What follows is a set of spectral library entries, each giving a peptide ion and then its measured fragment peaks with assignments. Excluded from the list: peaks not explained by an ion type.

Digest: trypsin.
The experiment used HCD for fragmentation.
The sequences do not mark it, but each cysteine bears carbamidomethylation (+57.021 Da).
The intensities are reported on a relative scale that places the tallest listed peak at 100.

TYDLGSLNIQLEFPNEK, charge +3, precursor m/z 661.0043
147.113[12] [y1]
183.113[6] [internal-SL-18]
200.139[9] [internal-LN-28]
201.124[18] [internal-SL]
212.103[13] [internal-PN]
215.140[6] [internal-LE-28]
228.134[14] [internal-LN]
229.119[11] [internal-DL]
237.124[70] [a2]
242.149[10] [internal-IQ]
243.134[7] [internal-LE]
245.127[7] [internal-FP]
258.145[14] [y2-18]
265.118[15] [b2]
276.155[11] [y2]
279.099[5] [internal-YD]
341.147[18] [internal-PNE]
372.188[6] [y3-18]
373.172[12] [y3-17]
380.146[34] [b3]
390.199[10] [y3]
470.226[12] [y4-17]
487.252[100] [y4]
493.231[5] [b4]
493.753[9] [y8-18^2]
494.249[6] [y8-17^2]
619.273[11] [b6-18]
634.321[46] [y5]
637.284[5] [b6]
732.356[9] [b7-18]
745.348[8] [y6-18]
750.369[5] [b7]
763.362[32] [y6]
846.399[8] [b8-18]
847.391[6] [b8-17]
864.409[13] [b8]
876.446[43] [y7]
986.488[6] [y8-18]
987.476[19] [y8-17]
1117.602[7] [y9]
ID confidence: 0.99

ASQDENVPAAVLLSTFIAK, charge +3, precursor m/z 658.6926
147.113[50] [y1]
159.077[14] [b2]
201.123[47] [y2-17]
218.150[37] [y2]
240.134[65] [internal-PAA]
331.235[22] [y3]
666.385[84] [y6]
727.290[30] [b7-17]
744.317[76] [b7]
779.477[100] [y7]
892.553[39] [y8]
983.436[44] [b10]
ID confidence: 0.99

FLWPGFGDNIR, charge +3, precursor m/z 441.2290
120.081[100] [imm. F]
145.061[1] [internal-GD-28]
155.081[4] [internal-PG]
158.092[2] [y1-17]
159.092[33] [imm. W]
173.056[2] [internal-GD]
175.119[10] [y1]
177.102[2] [internal-GF-28]
200.140[2] [internal-NI-28]
205.098[1] [internal-GF]
228.134[1] [internal-NI]
230.077[1] [internal-DN]
233.165[12] [a2]
261.160[14] [b2]
271.177[1] [y2-17]
284.141[1] [internal-WP]
287.099[3] [internal-GDN]
288.203[7] [y2]
300.171[1] [internal-LW]
302.150[4] [internal-PGF]
341.161[10] [internal-WPG]
385.220[3] [y3-17]
402.248[14] [y3]
438.223[2] [y8^2]
447.240[4] [b3]
517.273[6] [y4]
556.290[1] [y5-18]
557.269[1] [y5-17]
573.319[1] [a5]
574.295[28] [y5]
601.311[2] [b5]
721.362[5] [y6]
778.384[4] [y7]
875.442[2] [y8]
ID confidence: 0.99

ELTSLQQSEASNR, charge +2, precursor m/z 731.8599
101.072[12] [imm. Q]
102.056[15] [a1]
112.087[8] [imm. R-17]
158.092[8] [y1-17]
161.092[10] [internal-TS-28]
171.077[12] [internal-TS-18]
173.092[33] [internal-EA-28]
175.119[34] [y1]
189.087[10] [internal-TS]
201.087[15] [internal-EA]
215.139[82] [a2]
225.124[20] [b2-18]
242.150[10] [internal-LQ]
243.134[35] [b2]
289.165[7] [y2]
326.171[23] [b3-18]
376.194[12] [y3]
413.204[29] [b4-18]
447.232[27] [y4]
451.211[7] [y8-18^2]
544.297[8] [b5]
576.280[20] [y5]
663.308[65] [y6]
773.345[11] [y7-18]
774.338[17] [y7-17]
791.365[73] [y7]
901.420[9] [y8-18]
902.398[30] [y8-17]
919.424[100] [y8]
1032.497[24] [y9]
1102.495[9] [y10-17]
1119.529[37] [y10]
1220.570[28] [y11]
ID confidence: 0.99

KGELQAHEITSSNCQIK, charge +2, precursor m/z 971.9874
147.112[18] [y1]
260.197[38] [y2]
297.157[15] [b3-18]
370.243[22] [y3-18]
403.137[16] [internal-NCQ]
428.254[19] [b4]
556.310[18] [b5]
627.342[58] [b6]
736.409[29] [a7]
749.367[25] [y6]
764.398[62] [b7]
778.362[53] [b14^2]
814.912[18] [y14^2]
815.407[23] [y14^2 iso1]
833.881[51] [b15-17^2]
836.395[35] [y7]
842.395[75] [b15^2]
876.438[21] [b8-17]
893.450[72] [b8]
899.437[34] [y16-17^2]
907.952[32] [y16^2]
937.446[84] [y8]
962.970[23] [p-18^2]
963.474[100] [p-17^2]
1006.533[56] [b9]
1050.526[58] [y9]
1179.564[37] [y10]
1180.569[44] [y10 iso1]
1316.632[82] [y11]
1387.661[54] [y12]
ID confidence: 0.99